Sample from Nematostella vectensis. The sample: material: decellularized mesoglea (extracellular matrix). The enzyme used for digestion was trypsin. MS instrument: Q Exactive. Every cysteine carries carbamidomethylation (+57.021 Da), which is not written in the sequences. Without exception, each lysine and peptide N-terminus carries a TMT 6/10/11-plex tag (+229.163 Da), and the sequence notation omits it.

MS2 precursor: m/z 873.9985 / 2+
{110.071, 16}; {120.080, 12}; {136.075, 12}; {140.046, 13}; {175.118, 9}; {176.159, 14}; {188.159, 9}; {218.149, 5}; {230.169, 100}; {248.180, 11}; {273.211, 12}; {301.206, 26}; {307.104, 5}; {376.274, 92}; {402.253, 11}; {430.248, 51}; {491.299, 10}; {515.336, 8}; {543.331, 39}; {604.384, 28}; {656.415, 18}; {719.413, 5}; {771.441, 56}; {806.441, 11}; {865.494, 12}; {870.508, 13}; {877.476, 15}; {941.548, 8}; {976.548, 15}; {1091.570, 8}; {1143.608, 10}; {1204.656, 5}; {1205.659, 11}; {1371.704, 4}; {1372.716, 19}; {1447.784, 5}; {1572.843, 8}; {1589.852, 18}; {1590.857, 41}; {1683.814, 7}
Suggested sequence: AELIDVASDLDK (0.99)
Modifications: only the fixed ones
Chemical formula: C71[13C]8H133N15[15N]2O26
Precursor error: +0.4 ppm
Intensity explained: 71%
Backbone bonds with an ion: 11 of 11
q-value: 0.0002
Neutral mass: 1745.982 Da
Order taken from the database: none
Identified fragments:
| m/z | ion |
|---|---|
| 230.169 | cleaved tag |
| 273.211 | a1 |
| 301.206 | b1 |
| 376.274 | y1 |
| 402.253 | a2 |
| 430.248 | b2 |
| 491.299 | y2 |
| 515.336 | a3 |
| 543.331 | b3 |
| 604.384 | y3 |
| 656.415 | b4 |
| 719.413 | y4 |
| 771.441 | b5 |
| 806.441 | y5 |
| 870.508 | b6 |
| 877.476 | y6 |
| 941.548 | b7 |
| 976.548 | y7 |
| 1091.570 | y8 |
| 1143.608 | b9 |
| 1204.656 | y9 |
| 1371.704 | b11 |